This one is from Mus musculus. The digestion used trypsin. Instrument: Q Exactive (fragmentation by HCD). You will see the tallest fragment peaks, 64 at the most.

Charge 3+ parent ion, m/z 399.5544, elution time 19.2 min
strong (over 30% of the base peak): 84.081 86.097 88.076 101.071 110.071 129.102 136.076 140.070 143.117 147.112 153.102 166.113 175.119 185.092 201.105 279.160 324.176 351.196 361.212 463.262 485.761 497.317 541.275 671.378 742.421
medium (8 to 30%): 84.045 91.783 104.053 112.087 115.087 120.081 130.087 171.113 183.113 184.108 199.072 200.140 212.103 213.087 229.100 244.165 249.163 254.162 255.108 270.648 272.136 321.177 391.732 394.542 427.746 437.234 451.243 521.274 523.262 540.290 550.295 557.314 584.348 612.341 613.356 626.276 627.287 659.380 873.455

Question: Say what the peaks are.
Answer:
ion	m/z
y1	175.119
y4++	279.160
y9+++	361.212
b5	541.275
y2++	166.113
y8++	463.262
imm. E-H2O	84.045
y4	557.314
y7++	427.746
imm. R-NH3	112.087
y4-NH3++	270.648
b5-H2O	523.262
b4-NH3++	212.103
y4-NH3	540.290
b2-NH3	255.108
b2	272.136

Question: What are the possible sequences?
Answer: DRAPTVPERR
Conf.: almost certain
Likely co-fragmented peptide: QTPMASSPRPK (3+), giving y1 147.112, y2 244.165, y4 497.317, y5 584.348, y6 671.378, y7 742.421, y8 873.455